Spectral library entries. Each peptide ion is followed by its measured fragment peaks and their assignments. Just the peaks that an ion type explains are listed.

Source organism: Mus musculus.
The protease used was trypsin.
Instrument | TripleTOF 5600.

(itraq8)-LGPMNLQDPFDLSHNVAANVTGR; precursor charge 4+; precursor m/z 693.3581
pk 110.0703 171 (immonium H);
pk 175.1178 176 (y1);
pk 232.1366 79 (y2);
pk 333.1858 98 (y3);
pk 343.1425 124 (internal PMN);
pk 360.1538 401 (internal DPF);
pk 390.2979 102 (a1);
pk 418.2896 467 (b1);
pk 475.3128 999 (b2);
pk 617.3342 198 (y6);
pk 675.4142 148 (a4);
pk 688.3757 426 (y7);
pk 703.4038 230 (b4);
pk 787.4443 232 (y8);
pk 817.4443 370 (b5);
pk 901.4868 337 (y9);
pk 930.5400 79 (b6);
pk 1038.5353 373 (y10);
pk 1125.5704 286 (y11);
pk 1238.6558 160 (y12);
pk 1353.6924 101 (y13);
pk 1597.8141 248 (y15)
P(correct): 0.99

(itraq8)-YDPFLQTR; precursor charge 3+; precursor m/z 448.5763
pk 136.0768 621 (immonium Y);
pk 158.0919 364 (y1-NH3);
pk 175.1192 770 (y1);
pk 259.1427 179 (y2-NH3);
pk 276.1640 205 (y2);
pk 305.2139 260 (tag ion);
pk 404.2238 451 (y3);
pk 440.2831 533 (a1);
pk 468.2673 317 (b1);
pk 517.3097 923 (y4);
pk 583.2981 999 (b2);
pk 664.3757 532 (y5);
pk 761.4282 484 (y6)
P(correct): 0.99

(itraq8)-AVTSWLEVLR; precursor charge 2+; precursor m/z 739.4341
pk 175.1189 116 (y1);
pk 376.2429 173 (b1);
pk 387.2737 62 (y3);
pk 475.3199 93 (b2);
pk 629.4041 41 (y5);
pk 815.4657 50 (y6);
pk 849.4700 80 (b5);
pk 902.5040 78 (y7);
pk 1003.5566 55 (y8);
pk 1102.6261 39 (y9);
pk 1190.6747 47 (b8);
pk 1477.8624 999 (precursor)
P(correct): 0.99